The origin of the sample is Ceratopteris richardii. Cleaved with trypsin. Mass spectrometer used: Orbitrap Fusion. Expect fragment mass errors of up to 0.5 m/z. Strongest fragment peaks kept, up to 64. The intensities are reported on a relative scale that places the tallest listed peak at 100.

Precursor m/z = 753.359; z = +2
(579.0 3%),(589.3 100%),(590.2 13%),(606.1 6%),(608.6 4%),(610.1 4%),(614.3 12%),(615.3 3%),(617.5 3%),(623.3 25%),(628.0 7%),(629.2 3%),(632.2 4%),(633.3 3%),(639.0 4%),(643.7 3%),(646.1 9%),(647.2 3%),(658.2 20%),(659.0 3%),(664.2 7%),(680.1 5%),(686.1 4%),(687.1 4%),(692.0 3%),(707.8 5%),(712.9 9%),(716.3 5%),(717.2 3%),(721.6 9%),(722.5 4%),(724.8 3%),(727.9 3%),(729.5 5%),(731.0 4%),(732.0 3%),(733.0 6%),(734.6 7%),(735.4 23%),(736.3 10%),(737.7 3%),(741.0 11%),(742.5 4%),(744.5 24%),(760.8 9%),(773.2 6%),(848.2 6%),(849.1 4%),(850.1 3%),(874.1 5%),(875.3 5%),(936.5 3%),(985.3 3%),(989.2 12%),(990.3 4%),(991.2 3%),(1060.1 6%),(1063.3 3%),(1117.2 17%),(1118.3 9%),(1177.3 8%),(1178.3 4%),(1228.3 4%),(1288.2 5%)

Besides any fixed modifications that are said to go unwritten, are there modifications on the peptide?
No, nothing to report.

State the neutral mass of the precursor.
1504.703 Da, calculated as (m/z − 1.00728) × 2.

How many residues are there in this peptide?
A total of 14 residues.

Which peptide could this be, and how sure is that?
FLQGADTDPEDVAK, firm, 99%

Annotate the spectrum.
658.2: y6, 773.2: y7, 874.1: y8, 989.2: y9, 623.3: y12 2+, 632.2: b6, 848.2: b8, 1228.3: y12-NH3, 614.3: y12-H2O 2+ or b6-H2O, 744.5: precursor-H2O 2+, 659.0: y6 13C, 849.1: b8 13C, 990.3: y9 13C

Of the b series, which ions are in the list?
b6 and b8.

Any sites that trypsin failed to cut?
No.

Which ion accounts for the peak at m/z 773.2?
m/z 773.2, ion y7, the last 7 residues (DPEDVAK), charge 1+.

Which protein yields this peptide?
non-specific serine/threonine protein kinase (KP509_24G066200, A0A8T2RY73), residues 252 to 265.